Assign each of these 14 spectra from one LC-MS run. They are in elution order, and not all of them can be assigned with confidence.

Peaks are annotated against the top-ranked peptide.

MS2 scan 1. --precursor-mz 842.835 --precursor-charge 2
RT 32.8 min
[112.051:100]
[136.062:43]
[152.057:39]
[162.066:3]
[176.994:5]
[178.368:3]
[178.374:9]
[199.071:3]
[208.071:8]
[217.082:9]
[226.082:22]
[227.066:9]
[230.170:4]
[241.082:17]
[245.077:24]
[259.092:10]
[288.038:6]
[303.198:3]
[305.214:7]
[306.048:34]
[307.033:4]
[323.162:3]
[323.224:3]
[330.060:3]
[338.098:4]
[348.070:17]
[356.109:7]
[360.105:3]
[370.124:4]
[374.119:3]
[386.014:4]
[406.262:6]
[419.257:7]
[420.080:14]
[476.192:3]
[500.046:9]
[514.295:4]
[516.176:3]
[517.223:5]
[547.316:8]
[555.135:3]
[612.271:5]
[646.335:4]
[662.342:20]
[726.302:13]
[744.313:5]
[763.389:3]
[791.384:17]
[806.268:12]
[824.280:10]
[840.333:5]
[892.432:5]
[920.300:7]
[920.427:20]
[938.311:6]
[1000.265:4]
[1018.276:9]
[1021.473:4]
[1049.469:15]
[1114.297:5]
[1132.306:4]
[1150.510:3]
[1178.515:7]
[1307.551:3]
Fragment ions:
m/z 245.077: y2-H2O
m/z 305.214: intact tag
m/z 360.105: y3-H2O
m/z 419.257: b1
m/z 547.316: b2
m/z 662.342: b3
m/z 763.389: a4
m/z 791.384: b4
m/z 892.432: a5
m/z 920.427: b5
m/z 1021.473: a6
m/z 1049.469: b6
m/z 1150.510: a7
m/z 1178.515: b7
m/z 1307.551: b8
Proposed peptides:
  (tmtpro)-NQDEEEEEDED, 99%
Mods: a TMTpro tag on the N-terminus | Molecular formula: C59[13C]7H98N14[15N]2O35 | Specificity: one end was not made by the enzyme | Order not shown by the fragments: D9-D11

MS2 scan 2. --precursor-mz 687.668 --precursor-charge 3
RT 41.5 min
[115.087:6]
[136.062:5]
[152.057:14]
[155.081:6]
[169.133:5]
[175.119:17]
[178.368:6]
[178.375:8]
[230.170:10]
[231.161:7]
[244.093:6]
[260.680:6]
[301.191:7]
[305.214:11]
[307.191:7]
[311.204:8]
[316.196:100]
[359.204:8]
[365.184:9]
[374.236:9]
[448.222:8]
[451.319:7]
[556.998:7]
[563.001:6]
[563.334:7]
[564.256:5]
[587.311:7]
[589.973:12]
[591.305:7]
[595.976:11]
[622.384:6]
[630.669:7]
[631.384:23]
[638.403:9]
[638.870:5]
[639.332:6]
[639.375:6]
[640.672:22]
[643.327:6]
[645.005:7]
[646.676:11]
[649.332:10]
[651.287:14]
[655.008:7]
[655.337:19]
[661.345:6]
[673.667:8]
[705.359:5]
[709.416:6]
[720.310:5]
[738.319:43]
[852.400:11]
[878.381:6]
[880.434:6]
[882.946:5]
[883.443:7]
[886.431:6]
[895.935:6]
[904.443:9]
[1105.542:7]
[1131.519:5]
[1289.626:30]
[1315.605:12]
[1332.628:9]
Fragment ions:
m/z 175.119: y1
m/z 231.161: b1++
m/z 305.214: intact tag
m/z 316.196: b3-H3PO4++
m/z 365.184: b3++
m/z 448.222: b5-H2O++
m/z 564.256: y6
m/z 631.384: b3-H3PO4
m/z 651.287: y7
m/z 705.359: b10++
m/z 720.310: y8-H2O
m/z 738.319: y8
m/z 886.431: b14++
Proposed peptides:
  (tmtpro)-RST(ph)PSGPVRSSSGMGGR selected as M+1, 55%
  (tmtpro)-RS(ph)TPSGPVRSSSGMGGR selected as M+1, 10%
Too few site-determining ions to place the modification firmly.

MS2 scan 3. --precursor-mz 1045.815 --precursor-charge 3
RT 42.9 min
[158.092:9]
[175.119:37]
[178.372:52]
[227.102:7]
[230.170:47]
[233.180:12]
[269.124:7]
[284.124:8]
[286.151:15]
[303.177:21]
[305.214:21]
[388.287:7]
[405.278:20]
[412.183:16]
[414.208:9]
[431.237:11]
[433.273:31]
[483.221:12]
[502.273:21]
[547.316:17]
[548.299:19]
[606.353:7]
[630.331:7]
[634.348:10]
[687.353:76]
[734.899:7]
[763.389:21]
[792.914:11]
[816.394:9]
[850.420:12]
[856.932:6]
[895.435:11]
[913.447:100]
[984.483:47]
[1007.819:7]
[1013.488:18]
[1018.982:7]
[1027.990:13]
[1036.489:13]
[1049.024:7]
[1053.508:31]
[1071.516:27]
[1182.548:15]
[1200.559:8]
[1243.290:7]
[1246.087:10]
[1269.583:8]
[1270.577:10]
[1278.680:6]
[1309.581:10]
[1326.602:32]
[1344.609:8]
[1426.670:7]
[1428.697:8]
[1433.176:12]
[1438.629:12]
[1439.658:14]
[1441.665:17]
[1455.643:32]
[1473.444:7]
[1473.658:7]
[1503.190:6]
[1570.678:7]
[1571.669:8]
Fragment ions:
m/z 158.092: y1-NH3
m/z 175.119: y1
m/z 227.102: int(PE)
m/z 284.124: int(PEG)
m/z 286.151: y2-NH3
m/z 303.177: y2
m/z 305.214: intact tag
m/z 405.278: a1
m/z 412.183: int(PEGQ)
m/z 414.208: y3-NH3
m/z 431.237: y3
m/z 433.273: b1
m/z 483.221: int(PEGQA)
m/z 502.273: y4
m/z 547.316: b2
m/z 606.353: a3
m/z 630.331: y5
m/z 634.348: b3
m/z 687.353: y6
m/z 734.899: b8++
m/z 763.389: b4
m/z 816.394: y7
m/z 850.420: b5
m/z 895.435: y8-H2O
m/z 913.447: y8
m/z 984.483: y9
m/z 1036.489: b7
m/z 1053.508: y10-H2O
m/z 1071.516: y10
m/z 1182.548: y11-H2O
m/z 1200.559: y11
m/z 1246.087: y21-H3PO4++
m/z 1269.583: y12-H3PO4
m/z 1270.577: y12-H3PO4 isotope
m/z 1326.602: y13-H3PO4
m/z 1344.609: b20-NH3++
m/z 1455.643: y14-H3PO4
Proposed peptides:
  (tmtpro)-QNSESGEK(tmtpro)NEGS(ph)ESAPEGQAQQR, 95%
Mods: a TMTpro tag on the N-terminus, a TMTpro tag on K8 and phosphorylation on S12 | Molecular formula: C110[13C]14H202N35[15N]4O53P | Specificity: one end was not made by the enzyme | Order not shown by the fragments: G6-E7, N9-S12

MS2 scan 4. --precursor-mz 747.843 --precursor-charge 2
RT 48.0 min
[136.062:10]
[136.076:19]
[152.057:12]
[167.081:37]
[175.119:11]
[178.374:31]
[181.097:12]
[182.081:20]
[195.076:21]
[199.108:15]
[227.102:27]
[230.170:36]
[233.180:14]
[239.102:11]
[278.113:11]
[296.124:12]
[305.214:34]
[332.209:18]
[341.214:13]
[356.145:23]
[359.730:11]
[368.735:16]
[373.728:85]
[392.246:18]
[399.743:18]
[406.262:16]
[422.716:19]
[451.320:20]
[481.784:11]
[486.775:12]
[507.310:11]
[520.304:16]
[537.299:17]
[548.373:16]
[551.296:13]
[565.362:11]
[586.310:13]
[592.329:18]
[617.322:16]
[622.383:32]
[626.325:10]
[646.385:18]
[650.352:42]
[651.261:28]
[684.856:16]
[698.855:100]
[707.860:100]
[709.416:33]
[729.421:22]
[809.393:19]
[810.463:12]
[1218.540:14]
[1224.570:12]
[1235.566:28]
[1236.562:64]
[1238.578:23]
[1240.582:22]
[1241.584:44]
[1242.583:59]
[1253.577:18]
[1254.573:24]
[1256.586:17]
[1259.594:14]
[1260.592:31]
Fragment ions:
m/z 136.076: Y immonium
m/z 182.081: y1
m/z 239.102: y2
m/z 278.113: y3-H2O
m/z 296.124: y3
m/z 305.214: intact tag
m/z 406.262: b1
m/z 486.775: b6-H3PO4++
m/z 507.310: b2
m/z 551.296: b7-H3PO4++
m/z 646.385: b3-NH3
m/z 651.261: y6
m/z 698.855: precursor-H3PO4++
m/z 1238.578: b8-H2O
m/z 1256.586: b8
Proposed peptides:
  (tmtpro)-TTRT(ph)PEEGGY, 90%
Mods: a TMTpro tag on the N-terminus and phosphorylation on T4 | Molecular formula: C54[13C]7H97N14[15N]2O25P | Specificity: one end was not made by the enzyme | Order not shown by the fragments: R3-T4, P5-E7

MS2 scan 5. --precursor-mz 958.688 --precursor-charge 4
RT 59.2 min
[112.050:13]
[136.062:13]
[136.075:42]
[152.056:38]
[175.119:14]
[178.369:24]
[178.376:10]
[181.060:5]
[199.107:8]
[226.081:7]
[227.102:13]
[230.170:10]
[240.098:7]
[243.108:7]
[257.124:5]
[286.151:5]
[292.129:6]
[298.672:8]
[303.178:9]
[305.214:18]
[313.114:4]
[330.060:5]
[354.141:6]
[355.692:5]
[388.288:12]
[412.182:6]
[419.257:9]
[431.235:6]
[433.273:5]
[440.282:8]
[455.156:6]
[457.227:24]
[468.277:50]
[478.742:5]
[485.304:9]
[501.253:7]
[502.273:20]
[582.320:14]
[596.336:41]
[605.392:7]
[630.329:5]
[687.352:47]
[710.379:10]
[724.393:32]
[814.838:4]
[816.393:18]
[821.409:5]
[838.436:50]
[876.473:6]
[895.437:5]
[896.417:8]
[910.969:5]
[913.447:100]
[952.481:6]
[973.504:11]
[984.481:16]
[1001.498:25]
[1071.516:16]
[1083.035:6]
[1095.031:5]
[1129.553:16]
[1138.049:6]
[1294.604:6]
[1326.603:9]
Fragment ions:
m/z 136.075: Y immonium
m/z 175.119: y1
m/z 199.107: int(PE-CO)
m/z 227.102: int(PE)
m/z 243.108: int(QN)
m/z 257.124: int(QQ)
m/z 286.151: y2-NH3
m/z 292.129: int(YQ)
m/z 303.178: y2
m/z 305.214: intact tag
m/z 412.182: int(PEGQ)
m/z 431.235: y3
m/z 440.282: a1
m/z 457.227: y8++
m/z 468.277: b1
m/z 502.273: y4
m/z 596.336: b2
m/z 630.329: y5
m/z 687.352: y6
m/z 724.393: b3
m/z 816.393: y7
m/z 821.409: b4-NH3
m/z 838.436: b4
m/z 895.437: y8-H2O
m/z 896.417: y8-NH3
m/z 913.447: y8
m/z 973.504: a5
m/z 984.481: y9
m/z 1001.498: b5
m/z 1071.516: y10
m/z 1083.035: b13++
m/z 1129.553: b6
m/z 1138.049: y19-H3PO4++
m/z 1326.603: y13-H3PO4
Proposed peptides:
  (tmtpro)-YQQNYQNSESGEK(tmtpro)NEGS(ph)ESAPEGQAQQR, 85%
Mods: a TMTpro tag on the N-terminus, a TMTpro tag on K13 and phosphorylation on S17 | Molecular formula: C142[13C]14H242N43[15N]4O63P | Specificity: one end was not made by the enzyme | Order not shown by the fragments: N7-K13, N14-E18

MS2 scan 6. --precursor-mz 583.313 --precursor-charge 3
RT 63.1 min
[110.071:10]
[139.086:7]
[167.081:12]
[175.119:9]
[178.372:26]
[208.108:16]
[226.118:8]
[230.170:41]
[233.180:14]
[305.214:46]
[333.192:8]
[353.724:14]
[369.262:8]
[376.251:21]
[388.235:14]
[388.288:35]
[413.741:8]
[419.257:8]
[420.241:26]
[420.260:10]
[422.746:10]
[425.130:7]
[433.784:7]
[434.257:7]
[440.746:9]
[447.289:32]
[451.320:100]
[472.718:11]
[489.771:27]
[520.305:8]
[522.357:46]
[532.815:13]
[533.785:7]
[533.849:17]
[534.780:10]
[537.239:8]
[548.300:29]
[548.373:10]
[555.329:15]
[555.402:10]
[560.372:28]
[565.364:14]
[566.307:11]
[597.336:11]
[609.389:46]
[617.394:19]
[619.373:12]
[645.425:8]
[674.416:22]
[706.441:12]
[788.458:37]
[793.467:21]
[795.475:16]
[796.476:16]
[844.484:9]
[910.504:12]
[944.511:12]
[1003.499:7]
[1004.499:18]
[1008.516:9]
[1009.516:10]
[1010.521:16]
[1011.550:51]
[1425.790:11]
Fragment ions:
m/z 305.214: intact tag
m/z 353.724: y4++
m/z 376.251: b1
m/z 388.235: y5-H3PO4++
m/z 447.289: b2
m/z 451.320: y1
m/z 522.357: y2
m/z 560.372: b3
m/z 609.389: y3
m/z 617.394: b4
m/z 674.416: b5
m/z 706.441: y4
m/z 788.458: b6
m/z 944.511: b8-H3PO4
Proposed peptides:
  (tmtpro)-AALGGNSS(ph)PSAK(tmtpro), 80%
  (tmtpro)-AALGGNS(ph)SPSAK(tmtpro), 15%
Too few site-determining ions to place the modification firmly.

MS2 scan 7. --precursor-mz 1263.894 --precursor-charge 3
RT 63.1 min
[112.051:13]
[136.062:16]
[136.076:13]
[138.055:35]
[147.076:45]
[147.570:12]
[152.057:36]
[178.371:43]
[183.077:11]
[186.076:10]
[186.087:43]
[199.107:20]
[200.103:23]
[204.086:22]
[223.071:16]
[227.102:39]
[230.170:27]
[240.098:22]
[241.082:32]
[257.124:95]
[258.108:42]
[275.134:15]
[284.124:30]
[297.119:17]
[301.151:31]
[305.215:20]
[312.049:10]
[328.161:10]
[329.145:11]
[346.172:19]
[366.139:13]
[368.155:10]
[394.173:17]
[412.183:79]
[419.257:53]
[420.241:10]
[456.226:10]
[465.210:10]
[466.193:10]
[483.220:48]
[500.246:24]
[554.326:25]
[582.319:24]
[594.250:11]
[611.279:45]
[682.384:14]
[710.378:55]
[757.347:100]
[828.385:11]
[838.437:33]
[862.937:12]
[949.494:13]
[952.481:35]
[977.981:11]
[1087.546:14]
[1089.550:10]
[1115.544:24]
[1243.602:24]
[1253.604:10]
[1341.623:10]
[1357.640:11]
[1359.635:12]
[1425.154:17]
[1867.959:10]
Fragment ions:
m/z 136.076: Y immonium
m/z 147.076: y1
m/z 257.124: y2-H2O
m/z 258.108: y2-NH3
m/z 275.134: y2
m/z 284.124: int(PEG)
m/z 305.215: intact tag
m/z 328.161: y3-H2O
m/z 329.145: y3-NH3
m/z 346.172: y3
m/z 412.183: int(PEGQ)
m/z 419.257: b1
m/z 483.220: int(PEGQA)
m/z 554.326: a2
m/z 582.319: b2
m/z 611.279: int(PEGQAQ)
m/z 682.384: a3
m/z 710.378: b3
m/z 757.347: y7
m/z 828.385: y8
m/z 838.437: b4
m/z 952.481: b5
m/z 1087.546: a6
m/z 1115.544: b6
m/z 1243.602: b7
m/z 1357.640: b8
Proposed peptides:
  (tmtpro)-NYQQNYQNS(ph)ESGEK(tmtpro)NEGSESAPEGQAQQ, 30%
  (tmtpro)-NYQQNYQNSESGEK(tmtpro)NEGS(ph)ESAPEGQAQQ, 25%
  (tmtpro)-NYQQNYQNSESGEK(tmtpro)NEGSES(ph)APEGQAQQ, 20%
  (tmtpro)-NYQQNYQNSES(ph)GEK(tmtpro)NEGSESAPEGQAQQ, 15%
Too few site-determining ions to place the modification firmly.

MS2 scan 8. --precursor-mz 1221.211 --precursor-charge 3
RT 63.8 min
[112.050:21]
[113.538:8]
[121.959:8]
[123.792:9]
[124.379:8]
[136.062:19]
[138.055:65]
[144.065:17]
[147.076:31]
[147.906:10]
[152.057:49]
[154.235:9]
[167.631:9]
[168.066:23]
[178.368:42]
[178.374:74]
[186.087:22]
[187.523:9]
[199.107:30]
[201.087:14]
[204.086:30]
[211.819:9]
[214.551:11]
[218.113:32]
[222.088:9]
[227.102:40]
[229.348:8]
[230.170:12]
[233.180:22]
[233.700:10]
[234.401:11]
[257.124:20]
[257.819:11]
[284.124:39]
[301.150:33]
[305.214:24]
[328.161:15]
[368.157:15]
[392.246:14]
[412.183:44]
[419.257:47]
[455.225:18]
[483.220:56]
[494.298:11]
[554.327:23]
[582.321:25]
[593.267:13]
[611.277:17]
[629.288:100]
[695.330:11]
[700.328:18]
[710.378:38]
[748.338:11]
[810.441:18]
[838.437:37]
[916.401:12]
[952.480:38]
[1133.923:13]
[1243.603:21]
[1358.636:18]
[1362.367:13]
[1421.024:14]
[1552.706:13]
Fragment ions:
m/z 147.076: y1
m/z 201.087: y2-NH3
m/z 218.113: y2
m/z 257.124: int(GQA)
m/z 284.124: int(PEG)
m/z 305.214: intact tag
m/z 328.161: y3-H2O
m/z 412.183: int(PEGQ)
m/z 419.257: b1
m/z 483.220: int(PEGQA)
m/z 554.327: a2
m/z 582.321: b2
m/z 611.277: y6-H2O
m/z 629.288: y6
m/z 700.328: y7
m/z 710.378: b3
m/z 810.441: a4
m/z 838.437: b4
m/z 916.401: y9
m/z 952.480: b5
m/z 1243.603: b7
Proposed peptides:
  (tmtpro)-NYQQNYQNS(ph)ESGEK(tmtpro)NEGSESAPEGQAQ, 40%
  (tmtpro)-NYQQNYQNSESGEK(tmtpro)NEGS(ph)ESAPEGQAQ, 20%
  (tmtpro)-NYQQNYQNSES(ph)GEK(tmtpro)NEGSESAPEGQAQ, 20%
  (tmtpro)-NYQQNYQNSESGEK(tmtpro)NEGSES(ph)APEGQAQ, 10%
Too few site-determining ions to place the modification firmly.

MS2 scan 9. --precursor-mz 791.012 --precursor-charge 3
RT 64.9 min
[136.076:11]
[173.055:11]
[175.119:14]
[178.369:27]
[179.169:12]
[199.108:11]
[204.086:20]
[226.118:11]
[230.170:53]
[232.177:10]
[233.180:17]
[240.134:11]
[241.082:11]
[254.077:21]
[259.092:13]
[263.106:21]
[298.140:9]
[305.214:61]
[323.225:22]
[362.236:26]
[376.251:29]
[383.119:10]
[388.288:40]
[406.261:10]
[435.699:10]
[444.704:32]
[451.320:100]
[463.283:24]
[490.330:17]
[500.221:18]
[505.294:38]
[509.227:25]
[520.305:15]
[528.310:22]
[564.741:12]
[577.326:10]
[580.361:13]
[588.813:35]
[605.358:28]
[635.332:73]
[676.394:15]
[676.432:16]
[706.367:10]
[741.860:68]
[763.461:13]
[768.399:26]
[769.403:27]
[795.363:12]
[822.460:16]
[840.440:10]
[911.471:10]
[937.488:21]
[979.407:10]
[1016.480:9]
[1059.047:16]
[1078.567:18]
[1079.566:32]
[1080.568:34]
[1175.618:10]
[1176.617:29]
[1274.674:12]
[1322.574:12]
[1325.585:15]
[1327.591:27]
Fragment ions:
m/z 305.214: intact tag
m/z 362.236: b1
m/z 463.283: b2
m/z 520.305: b3
m/z 635.332: b4
m/z 795.363: b5
m/z 822.460: y6
m/z 937.488: y7
m/z 979.407: b7-H3PO4
Proposed peptides:
  (tmtpro)-GTGDC(cam)S(ph)DEEVDGK(tmtpro)ADGA, 90%
Mods: a TMTpro tag on the N-terminus, carbamidomethylation on C5, phosphorylation on S6 and a TMTpro tag on K13 | Molecular formula: C79[13C]14H150N21[15N]4O42PS | Specificity: one end was not made by the enzyme | Order not shown by the fragments: S6-V10, G12-A17

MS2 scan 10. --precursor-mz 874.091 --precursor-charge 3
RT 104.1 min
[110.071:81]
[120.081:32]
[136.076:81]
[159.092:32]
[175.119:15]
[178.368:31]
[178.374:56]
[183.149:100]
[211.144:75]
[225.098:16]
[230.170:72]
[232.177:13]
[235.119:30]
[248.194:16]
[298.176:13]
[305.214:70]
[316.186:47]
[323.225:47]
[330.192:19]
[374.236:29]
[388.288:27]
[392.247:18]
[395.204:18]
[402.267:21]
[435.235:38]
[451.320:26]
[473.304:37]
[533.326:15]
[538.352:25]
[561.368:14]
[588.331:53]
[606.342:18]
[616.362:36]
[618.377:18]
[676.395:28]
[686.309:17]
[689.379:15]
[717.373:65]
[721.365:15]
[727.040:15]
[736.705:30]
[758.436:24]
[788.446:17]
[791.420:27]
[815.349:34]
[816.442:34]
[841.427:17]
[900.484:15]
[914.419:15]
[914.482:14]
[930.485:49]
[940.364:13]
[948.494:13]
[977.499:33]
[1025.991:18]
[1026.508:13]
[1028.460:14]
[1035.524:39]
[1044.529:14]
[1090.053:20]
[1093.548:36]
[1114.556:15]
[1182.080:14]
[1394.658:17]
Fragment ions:
m/z 110.071: H immonium
m/z 136.076: Y immonium
m/z 159.092: W immonium
m/z 298.176: y3-H2O
m/z 305.214: intact tag
m/z 316.186: y3
m/z 435.235: y4-H2O
m/z 473.304: b2-H3PO4
m/z 588.331: b3-H3PO4
m/z 676.395: int(DK(tmtpro)Q)
m/z 686.309: b3
m/z 717.373: b4-H3PO4
m/z 791.420: int(DK(tmtpro)QD)
m/z 815.349: b4
m/z 816.442: b5-H3PO4
m/z 841.427: precursor-H3PO4+++
m/z 914.419: b5
m/z 930.485: b6-H3PO4
m/z 1028.460: b6
m/z 1035.524: b12-H3PO4++
m/z 1093.548: b7-H3PO4
m/z 1394.658: b9-H3PO4
Proposed peptides:
  (tmtpro)-S(ph)VDEVNYWDK(tmtpro)QDHPIS, 99%
Mods: a TMTpro tag on the N-terminus, phosphorylation on S1 and a TMTpro tag on K10 | Molecular formula: C101[13C]14H173N24[15N]4O39P | Specificity: one end was not made by the enzyme | Order not shown by the fragments: S1-D3, Y7-H13, P14-S16

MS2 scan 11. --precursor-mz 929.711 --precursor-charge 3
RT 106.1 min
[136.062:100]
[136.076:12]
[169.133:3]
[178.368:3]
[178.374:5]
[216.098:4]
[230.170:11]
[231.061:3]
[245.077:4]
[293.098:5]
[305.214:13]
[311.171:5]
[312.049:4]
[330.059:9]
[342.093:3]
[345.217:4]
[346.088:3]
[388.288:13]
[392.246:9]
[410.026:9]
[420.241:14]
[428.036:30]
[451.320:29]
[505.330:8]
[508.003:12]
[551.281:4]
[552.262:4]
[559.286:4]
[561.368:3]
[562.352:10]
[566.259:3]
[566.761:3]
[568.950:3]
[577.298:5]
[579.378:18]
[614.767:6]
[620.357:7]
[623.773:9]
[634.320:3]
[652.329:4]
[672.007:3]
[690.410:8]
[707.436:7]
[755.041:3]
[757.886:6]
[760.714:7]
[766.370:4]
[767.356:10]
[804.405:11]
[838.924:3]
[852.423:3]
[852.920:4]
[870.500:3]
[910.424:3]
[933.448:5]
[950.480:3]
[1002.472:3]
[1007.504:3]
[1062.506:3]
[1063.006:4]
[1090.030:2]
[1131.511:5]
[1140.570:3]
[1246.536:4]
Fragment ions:
m/z 136.076: Y immonium
m/z 305.214: intact tag
m/z 346.088: int(DDD)
m/z 392.246: b1
m/z 451.320: y1
m/z 505.330: b2
m/z 561.368: y2-H2O
m/z 562.352: y2-NH3
m/z 579.378: y2
m/z 620.357: b3
m/z 690.410: y3-NH3
m/z 707.436: y3
m/z 804.405: b5-H3PO4
m/z 870.500: y4
m/z 933.448: b6-H3PO4
Proposed peptides:
  (tmtpro)-SLDS(ph)DES(ph)EDEDDDYQQK(tmtpro) selected as M+1, 90%
  (tmtpro)-SLDS(ph)DESEDEDDDY(ph)QQK(tmtpro) selected as M+1, 5%
Too few site-determining ions to place the modification firmly.
Mods: a TMTpro tag on the N-terminus, phosphorylation on S4, phosphorylation on S7 and a TMTpro tag on K17 | Molecular formula: C95[13C]14H168N22[15N]4O54P2 | Order not shown by the fragments: S4-D13

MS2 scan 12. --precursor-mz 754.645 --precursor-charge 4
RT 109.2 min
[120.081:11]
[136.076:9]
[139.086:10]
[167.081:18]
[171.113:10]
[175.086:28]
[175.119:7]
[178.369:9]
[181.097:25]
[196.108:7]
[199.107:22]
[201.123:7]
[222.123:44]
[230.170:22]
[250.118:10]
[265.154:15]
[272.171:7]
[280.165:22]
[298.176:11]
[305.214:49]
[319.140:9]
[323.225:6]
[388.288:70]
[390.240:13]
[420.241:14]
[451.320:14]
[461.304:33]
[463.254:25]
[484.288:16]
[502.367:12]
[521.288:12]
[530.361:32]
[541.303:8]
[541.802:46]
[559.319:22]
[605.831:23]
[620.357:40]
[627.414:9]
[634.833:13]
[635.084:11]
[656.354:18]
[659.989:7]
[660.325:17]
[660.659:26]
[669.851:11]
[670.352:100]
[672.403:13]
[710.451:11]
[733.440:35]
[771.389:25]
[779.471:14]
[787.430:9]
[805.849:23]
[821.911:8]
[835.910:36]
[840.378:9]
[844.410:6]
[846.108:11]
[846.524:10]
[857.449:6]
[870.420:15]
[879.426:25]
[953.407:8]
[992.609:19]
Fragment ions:
m/z 175.119: y1
m/z 305.214: intact tag
m/z 420.241: b1
m/z 521.288: b2
m/z 620.357: b3
m/z 733.440: b4
m/z 846.524: b5
Proposed peptides:
  (tmtpro)-DTVIIVSEPSEDEESHDLPSVTRR selected as M+1, 65%

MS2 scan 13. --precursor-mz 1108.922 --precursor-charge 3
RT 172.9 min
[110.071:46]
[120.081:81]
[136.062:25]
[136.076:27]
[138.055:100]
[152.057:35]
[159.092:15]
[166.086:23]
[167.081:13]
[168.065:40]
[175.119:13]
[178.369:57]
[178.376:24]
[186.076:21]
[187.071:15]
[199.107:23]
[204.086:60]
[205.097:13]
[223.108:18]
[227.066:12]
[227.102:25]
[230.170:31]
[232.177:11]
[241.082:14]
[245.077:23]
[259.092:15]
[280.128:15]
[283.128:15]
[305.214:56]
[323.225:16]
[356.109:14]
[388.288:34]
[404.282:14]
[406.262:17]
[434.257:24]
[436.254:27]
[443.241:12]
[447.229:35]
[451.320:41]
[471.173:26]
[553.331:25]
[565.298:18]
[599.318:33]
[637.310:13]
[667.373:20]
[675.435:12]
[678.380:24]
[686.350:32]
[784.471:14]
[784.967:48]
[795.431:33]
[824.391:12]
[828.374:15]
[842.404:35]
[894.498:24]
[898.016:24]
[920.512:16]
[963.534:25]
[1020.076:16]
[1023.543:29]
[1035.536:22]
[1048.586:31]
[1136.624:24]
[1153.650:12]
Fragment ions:
m/z 110.071: H immonium
m/z 120.081: F immonium
m/z 136.076: Y immonium
m/z 283.128: y2
m/z 305.214: intact tag
m/z 406.262: b1
m/z 553.331: b2
m/z 667.373: b3
m/z 675.435: int(EIK(tmtpro))
m/z 784.967: b8++
m/z 795.431: b4
m/z 894.498: b5
m/z 898.016: b10++
m/z 963.534: b11++
m/z 1020.076: b12++
m/z 1023.543: b6
m/z 1048.586: b13++
m/z 1136.624: b7
Proposed peptides:
  (tmtpro)-TFNQVEIK(tmtpro)PEMIGHYLGEFSITY, 99%
Mods: a TMTpro tag on the N-terminus and a TMTpro tag on K8 | Molecular formula: C142[13C]14H236N30[15N]4O43S | Specificity: one end was not made by the enzyme | Order not shown by the fragments: P9-E10, H14-I21, T22-Y23

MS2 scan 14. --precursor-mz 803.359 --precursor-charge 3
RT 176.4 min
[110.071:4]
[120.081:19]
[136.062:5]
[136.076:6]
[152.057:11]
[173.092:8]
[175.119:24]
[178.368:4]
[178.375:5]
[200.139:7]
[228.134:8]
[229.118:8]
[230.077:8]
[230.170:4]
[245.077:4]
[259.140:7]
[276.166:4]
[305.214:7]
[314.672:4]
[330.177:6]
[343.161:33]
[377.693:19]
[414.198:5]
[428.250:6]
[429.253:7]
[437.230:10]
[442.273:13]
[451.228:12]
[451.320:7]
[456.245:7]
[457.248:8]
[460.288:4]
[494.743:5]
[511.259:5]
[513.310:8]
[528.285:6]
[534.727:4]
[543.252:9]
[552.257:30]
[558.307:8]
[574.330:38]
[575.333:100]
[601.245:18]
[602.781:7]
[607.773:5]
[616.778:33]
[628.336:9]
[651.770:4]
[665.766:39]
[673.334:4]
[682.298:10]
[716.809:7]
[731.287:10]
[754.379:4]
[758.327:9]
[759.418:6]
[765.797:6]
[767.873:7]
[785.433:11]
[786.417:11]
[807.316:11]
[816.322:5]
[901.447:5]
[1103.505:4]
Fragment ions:
m/z 110.071: H immonium
m/z 120.081: F immonium
m/z 173.092: y2-H2O
m/z 305.214: intact tag
m/z 314.672: b3++
m/z 343.161: int(LDN)
m/z 377.693: b5-H3PO4++
m/z 414.198: int(DNLA)
m/z 442.273: b1
m/z 451.228: b6-H3PO4++
m/z 456.245: int(ILDN)
m/z 494.743: b7-H3PO4++
m/z 513.310: b2
m/z 534.727: b7-H2O++
m/z 552.257: b8-H3PO4++
m/z 601.245: b8++
m/z 616.778: b9-H3PO4++
m/z 628.336: b3
m/z 665.766: b9++
m/z 682.298: b10-H3PO4++
m/z 731.287: b10++
m/z 754.379: b5-H3PO4
m/z 759.418: y7
m/z 765.797: b11-H2O++
m/z 816.322: b12-H2O++
m/z 901.447: b6-H3PO4
m/z 1103.505: b8-H3PO4
Proposed peptides:
  (tmtpro)-HADGS(ph)FSDEMSTILDNLAT, 99%
Mods: a TMTpro tag on the N-terminus and phosphorylation on S5 | Molecular formula: C92[13C]7H156N23[15N]2O40PS | Specificity: one end was not made by the enzyme | Order not shown by the fragments: G4-D8, S11-T12, I13-T19

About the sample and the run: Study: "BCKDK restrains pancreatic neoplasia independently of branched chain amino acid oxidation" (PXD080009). The sample comes from Mus musculus. Pancreas ground under liquid nitrogen, lysed with SDC, S-trap tryptic digestion, TMTpro 16-plex labelling, Fe-NTA phosphopeptide enrichment, nanoLC Orbitrap Fusion Lumos with FAIMS, DDA hrMS2. Sample details: material: pancreas tissue; extract: phosphopeptide enrichment (Fe-NTA). The protein sample was treated with trypsin for digestion. MS/MS on Orbitrap Fusion Lumos, fragmentation by HCD.